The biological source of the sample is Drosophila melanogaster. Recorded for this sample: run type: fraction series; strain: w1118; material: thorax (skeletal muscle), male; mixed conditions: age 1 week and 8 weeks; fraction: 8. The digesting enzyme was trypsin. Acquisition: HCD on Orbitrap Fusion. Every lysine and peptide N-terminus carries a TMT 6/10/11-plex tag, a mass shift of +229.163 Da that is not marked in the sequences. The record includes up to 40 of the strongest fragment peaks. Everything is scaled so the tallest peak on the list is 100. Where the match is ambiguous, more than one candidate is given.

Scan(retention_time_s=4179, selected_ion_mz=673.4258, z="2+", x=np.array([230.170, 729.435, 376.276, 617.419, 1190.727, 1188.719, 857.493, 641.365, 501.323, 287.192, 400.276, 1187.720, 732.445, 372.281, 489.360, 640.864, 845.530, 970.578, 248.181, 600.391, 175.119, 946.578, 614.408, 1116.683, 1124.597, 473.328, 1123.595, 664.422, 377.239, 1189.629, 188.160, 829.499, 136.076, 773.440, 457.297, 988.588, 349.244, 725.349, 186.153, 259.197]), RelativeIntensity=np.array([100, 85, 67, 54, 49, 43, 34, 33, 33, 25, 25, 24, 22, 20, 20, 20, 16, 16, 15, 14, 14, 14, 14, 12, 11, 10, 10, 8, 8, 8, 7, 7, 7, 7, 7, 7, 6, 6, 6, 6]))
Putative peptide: GLTLDQIK
ID confidence: very strong, 99%
Molecular formula: C55[13C]8H110N12[15N]2O17
Monoisotopic mass: 1344.8382 Da
Mass error: -0.9 ppm
Bonds covered: 7 of 7
From protein: Calcium-transporting ATPase sarcoplasmic/endoplasmic reticulum type (SERCA, P22700)
Location: 23-30
Observed mass: 1344.837 Da
Order not fixed by the main ion series: none
Assignments: [(376.276, "y1"), (489.360, "y2"), (617.419, "y3"), (732.445, "y4"), (845.530, "y5"), (946.578, "y6"), (287.192, "b1"), (400.276, "b2"), (501.323, "b3"), (614.408, "b4"), (729.435, "b5"), (857.493, "b6"), (970.578, "b7"), (600.391, "y3-NH3"), (259.197, "a1"), (372.281, "a2"), (473.328, "a3"), (829.499, "a6"), (664.422, "prec-H2O++"), (230.170, "cleaved tag")]